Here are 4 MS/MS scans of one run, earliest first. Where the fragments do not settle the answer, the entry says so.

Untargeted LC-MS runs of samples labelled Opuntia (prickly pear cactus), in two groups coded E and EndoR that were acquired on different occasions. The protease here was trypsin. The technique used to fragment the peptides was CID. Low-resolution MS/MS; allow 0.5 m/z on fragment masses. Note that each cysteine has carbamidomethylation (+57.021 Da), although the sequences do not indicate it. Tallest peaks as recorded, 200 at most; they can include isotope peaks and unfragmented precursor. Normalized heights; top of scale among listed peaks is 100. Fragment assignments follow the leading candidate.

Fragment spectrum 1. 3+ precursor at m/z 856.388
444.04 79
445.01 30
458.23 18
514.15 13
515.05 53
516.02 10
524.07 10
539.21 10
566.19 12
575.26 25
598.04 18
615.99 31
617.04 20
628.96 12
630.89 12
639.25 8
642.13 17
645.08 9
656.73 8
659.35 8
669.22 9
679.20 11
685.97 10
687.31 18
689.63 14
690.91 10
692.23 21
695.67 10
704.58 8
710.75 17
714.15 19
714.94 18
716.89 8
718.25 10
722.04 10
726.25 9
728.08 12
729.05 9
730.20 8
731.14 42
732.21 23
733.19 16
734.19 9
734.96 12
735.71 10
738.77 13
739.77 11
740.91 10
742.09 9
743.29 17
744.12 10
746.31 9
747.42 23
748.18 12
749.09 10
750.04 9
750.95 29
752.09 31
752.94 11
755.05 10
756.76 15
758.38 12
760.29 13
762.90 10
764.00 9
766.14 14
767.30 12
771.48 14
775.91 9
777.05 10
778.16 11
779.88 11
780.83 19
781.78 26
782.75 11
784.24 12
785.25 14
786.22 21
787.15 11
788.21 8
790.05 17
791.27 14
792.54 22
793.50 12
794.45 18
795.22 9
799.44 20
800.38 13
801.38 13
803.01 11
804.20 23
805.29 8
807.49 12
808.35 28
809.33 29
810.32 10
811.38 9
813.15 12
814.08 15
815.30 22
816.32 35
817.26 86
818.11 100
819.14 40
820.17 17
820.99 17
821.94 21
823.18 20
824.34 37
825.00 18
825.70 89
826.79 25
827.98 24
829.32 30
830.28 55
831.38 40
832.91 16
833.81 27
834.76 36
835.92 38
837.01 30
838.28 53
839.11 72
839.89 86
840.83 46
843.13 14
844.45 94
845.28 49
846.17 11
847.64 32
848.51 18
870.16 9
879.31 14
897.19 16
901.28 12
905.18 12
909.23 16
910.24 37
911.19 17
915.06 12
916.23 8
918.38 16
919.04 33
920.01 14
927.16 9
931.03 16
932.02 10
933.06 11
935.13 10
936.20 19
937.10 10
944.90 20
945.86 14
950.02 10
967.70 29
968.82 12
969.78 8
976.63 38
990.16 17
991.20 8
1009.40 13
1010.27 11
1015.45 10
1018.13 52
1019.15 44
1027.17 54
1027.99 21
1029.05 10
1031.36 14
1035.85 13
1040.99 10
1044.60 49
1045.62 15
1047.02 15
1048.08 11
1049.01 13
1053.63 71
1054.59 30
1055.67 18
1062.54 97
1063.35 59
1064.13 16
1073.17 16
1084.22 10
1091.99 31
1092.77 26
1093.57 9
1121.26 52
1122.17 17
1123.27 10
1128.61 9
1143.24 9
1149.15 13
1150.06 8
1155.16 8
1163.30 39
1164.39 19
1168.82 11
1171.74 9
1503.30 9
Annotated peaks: 444.04: y4, 515.05: y5 +A, 615.99: y6 +T, 731.14: y7 +D, 990.16: y9 +GW[+15.9949], 758.38: y14^2, 944.90: y18^2, 1091.99: y20^2 +FF, 1163.30: y22^2 +AA, 679.20: b6, 818.11: b16^2, 919.04: b17^2 +W[+15.9949], 976.63: b18^2 +D, 1027.17: b19^2 +T, 1062.54: b20^2 +A, 1018.13: y19^2 or b19-18^2, 445.01: y4+i, 516.02: y5+i, 732.21: y7+i, 991.20: y9+i
First choice: EIAAFFGQTSHETTGGW[+15.9949]DTAPDGR
Estimated confidence: 0.60
Observed mass: 2566.142 Da

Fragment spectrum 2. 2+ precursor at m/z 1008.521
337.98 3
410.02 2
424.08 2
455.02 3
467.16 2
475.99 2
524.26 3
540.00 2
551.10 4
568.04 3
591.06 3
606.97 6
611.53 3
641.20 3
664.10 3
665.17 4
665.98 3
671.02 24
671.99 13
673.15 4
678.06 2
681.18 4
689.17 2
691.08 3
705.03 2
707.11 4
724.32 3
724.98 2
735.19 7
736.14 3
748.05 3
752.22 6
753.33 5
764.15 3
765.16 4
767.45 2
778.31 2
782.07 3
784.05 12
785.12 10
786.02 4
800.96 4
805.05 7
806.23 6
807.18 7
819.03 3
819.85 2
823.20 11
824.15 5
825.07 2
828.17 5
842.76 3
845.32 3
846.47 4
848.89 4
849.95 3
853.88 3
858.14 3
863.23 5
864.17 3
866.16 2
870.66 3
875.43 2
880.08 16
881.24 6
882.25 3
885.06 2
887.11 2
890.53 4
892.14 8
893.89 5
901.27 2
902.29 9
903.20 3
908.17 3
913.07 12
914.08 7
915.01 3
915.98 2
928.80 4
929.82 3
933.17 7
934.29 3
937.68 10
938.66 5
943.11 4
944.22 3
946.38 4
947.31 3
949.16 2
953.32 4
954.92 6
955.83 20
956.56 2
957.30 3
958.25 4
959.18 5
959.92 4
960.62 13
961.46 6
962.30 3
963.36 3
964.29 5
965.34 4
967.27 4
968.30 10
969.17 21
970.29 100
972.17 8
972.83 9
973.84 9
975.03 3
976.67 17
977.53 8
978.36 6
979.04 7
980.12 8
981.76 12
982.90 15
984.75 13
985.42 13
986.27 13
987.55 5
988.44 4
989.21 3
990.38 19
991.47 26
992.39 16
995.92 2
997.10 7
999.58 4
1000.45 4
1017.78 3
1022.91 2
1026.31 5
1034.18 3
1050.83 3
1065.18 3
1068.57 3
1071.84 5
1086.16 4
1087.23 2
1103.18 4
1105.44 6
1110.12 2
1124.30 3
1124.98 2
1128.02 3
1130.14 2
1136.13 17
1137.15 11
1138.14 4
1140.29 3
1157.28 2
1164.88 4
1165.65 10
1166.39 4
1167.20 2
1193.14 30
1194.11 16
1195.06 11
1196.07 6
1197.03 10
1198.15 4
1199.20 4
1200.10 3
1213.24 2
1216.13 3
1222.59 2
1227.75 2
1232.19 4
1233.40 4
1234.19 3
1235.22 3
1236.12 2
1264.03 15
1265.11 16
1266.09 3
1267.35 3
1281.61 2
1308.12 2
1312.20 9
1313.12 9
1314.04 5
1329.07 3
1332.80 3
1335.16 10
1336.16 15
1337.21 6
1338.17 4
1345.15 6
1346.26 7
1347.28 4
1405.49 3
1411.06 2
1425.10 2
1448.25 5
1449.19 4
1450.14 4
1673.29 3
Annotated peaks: 691.08: y6, 748.05: y7 +G, 892.14: y9 +SG, 1136.13: y11 +PF, 1193.14: y12 +G, 1335.16: y14 +AA, 902.29: y19^2, 455.02: b5, 568.04: b6 +I, 681.18: b7 +L, 752.22: b8 +A, 823.20: b9 +A, 880.08: b10 +G, 1124.30: b12 +PF, 551.10: b6-17, 664.10: b7-17, 735.19: b8-17, 863.23: b10-17, 736.14: b8-17+i, 824.15: b9+i, 864.17: b10-17+i, 881.24: b10+i, 1137.15: y11+i, 1194.11: y12+i
First choice: IVGANILAAGPFSGGSM[+15.9949]NPAR
Estimated confidence: 0.30
Observed mass: 2015.027 Da

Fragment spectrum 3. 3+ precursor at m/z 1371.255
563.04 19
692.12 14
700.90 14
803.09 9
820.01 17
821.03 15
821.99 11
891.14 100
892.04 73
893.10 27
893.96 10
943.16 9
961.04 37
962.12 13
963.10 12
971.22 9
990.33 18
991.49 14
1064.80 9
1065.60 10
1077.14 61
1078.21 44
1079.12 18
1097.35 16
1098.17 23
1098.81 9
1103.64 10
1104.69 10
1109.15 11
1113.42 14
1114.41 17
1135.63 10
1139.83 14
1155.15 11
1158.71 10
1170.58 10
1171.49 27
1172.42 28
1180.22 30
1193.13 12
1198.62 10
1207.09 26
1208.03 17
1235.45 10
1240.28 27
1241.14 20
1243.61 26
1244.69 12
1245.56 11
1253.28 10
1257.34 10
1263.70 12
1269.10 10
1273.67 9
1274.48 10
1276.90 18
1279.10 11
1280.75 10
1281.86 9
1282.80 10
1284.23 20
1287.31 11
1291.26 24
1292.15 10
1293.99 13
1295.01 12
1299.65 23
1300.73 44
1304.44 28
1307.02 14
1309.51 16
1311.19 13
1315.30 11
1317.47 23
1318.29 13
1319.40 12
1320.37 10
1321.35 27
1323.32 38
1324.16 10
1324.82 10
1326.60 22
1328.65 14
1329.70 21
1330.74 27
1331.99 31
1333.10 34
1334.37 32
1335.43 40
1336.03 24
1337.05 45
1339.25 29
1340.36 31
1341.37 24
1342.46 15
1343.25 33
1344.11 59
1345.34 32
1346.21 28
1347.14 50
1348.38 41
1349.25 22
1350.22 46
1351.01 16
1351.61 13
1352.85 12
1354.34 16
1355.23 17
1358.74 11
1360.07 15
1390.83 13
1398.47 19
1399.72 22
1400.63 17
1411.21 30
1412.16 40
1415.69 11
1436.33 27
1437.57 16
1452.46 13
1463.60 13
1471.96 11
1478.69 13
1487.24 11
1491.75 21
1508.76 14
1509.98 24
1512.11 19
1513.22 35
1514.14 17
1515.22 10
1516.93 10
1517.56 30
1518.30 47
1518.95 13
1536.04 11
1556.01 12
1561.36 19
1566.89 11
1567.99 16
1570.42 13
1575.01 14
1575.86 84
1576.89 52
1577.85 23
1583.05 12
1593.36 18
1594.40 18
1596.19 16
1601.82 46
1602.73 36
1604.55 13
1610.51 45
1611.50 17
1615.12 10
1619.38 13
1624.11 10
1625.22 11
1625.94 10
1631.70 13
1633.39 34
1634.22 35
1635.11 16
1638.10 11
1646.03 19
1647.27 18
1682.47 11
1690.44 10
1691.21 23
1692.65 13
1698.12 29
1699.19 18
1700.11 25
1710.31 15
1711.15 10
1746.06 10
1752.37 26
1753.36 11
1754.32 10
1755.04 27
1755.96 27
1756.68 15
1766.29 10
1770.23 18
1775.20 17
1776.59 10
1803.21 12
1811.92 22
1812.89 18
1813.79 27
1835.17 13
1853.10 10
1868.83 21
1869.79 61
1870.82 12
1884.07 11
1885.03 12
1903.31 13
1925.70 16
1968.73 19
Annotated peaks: none
First choice: unidentified
Observed mass: 4110.743 Da

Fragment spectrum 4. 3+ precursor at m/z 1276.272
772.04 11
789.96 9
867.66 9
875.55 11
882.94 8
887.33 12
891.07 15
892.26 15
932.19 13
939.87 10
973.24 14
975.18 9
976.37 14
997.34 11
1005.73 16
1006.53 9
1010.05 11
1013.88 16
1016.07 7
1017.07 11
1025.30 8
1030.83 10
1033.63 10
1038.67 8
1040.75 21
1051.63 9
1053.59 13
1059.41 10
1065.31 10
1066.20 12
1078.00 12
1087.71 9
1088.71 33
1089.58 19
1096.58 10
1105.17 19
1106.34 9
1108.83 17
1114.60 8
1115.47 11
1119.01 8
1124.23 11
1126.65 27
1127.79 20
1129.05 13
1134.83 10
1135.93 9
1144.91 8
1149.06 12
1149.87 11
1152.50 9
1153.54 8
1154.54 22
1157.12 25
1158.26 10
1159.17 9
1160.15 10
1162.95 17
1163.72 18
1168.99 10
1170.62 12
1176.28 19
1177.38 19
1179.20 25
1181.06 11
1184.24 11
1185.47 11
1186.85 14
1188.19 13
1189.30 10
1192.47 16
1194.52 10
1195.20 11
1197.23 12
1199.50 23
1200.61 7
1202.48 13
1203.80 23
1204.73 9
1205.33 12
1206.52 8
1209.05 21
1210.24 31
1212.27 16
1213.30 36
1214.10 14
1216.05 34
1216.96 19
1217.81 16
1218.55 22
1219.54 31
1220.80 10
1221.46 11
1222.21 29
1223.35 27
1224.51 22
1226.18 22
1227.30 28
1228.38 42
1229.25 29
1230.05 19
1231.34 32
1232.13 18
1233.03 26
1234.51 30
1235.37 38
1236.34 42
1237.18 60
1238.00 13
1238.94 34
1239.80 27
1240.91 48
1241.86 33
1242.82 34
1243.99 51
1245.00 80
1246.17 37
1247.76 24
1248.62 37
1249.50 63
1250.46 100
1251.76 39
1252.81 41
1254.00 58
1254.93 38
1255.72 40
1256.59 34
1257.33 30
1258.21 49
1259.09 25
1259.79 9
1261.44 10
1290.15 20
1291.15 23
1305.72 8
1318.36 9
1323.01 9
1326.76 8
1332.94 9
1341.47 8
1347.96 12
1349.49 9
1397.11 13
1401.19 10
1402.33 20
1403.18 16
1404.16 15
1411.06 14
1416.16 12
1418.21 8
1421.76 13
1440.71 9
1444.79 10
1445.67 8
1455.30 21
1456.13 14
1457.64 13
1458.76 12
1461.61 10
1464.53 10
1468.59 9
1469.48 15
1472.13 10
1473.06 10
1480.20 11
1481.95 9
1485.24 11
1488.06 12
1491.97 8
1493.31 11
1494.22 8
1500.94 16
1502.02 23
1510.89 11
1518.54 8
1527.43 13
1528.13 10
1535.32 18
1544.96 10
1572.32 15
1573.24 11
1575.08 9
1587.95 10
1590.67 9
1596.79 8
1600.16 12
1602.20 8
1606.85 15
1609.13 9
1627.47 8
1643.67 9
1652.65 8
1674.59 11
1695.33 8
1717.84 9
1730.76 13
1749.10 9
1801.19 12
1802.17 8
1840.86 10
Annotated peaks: 887.33: y7, 1305.72: b25^2
First choice: WQAHGPLVSTVNPADNQPIAEVVEGSLEDYEEGM[+15.9949]K with an M+1 precursor
Estimated confidence: 0.45
Observed mass: 3825.794 Da (M+1 peak)